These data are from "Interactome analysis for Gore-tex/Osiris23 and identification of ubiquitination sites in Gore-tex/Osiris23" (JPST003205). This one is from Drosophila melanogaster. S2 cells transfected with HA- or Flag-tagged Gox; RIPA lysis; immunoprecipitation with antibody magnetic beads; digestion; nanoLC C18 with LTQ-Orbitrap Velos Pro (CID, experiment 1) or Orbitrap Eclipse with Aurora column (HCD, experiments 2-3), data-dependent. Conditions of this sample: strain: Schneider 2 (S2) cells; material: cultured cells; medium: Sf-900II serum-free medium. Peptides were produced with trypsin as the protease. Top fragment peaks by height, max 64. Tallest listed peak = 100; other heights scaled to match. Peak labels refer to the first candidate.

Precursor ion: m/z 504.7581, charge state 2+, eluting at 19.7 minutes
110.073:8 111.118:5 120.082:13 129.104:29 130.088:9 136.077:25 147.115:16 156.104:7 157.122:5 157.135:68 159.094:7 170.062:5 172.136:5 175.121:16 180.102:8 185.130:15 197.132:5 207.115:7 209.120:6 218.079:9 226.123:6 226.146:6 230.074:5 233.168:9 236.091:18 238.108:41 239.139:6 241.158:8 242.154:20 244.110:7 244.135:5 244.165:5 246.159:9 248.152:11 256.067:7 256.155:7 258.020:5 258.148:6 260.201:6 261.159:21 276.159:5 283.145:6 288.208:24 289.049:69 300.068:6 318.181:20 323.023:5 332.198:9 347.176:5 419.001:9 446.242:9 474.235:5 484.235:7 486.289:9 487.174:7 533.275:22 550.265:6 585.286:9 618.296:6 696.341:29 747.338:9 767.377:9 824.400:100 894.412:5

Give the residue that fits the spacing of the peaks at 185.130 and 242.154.
The difference is 57.024, which corresponds to glycine (G), residue mass 57.021.

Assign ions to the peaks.
175.121 y_1, 246.159 y_2, 446.242 y_4, 533.275 y_5, 696.341 y_6, 767.377 y_7, 824.400 y_8, 185.130 b_2, 242.154 b_3, 157.135 a_2, 136.077 immonium Y

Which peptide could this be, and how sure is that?
1. AIGAYSAEAR [firm]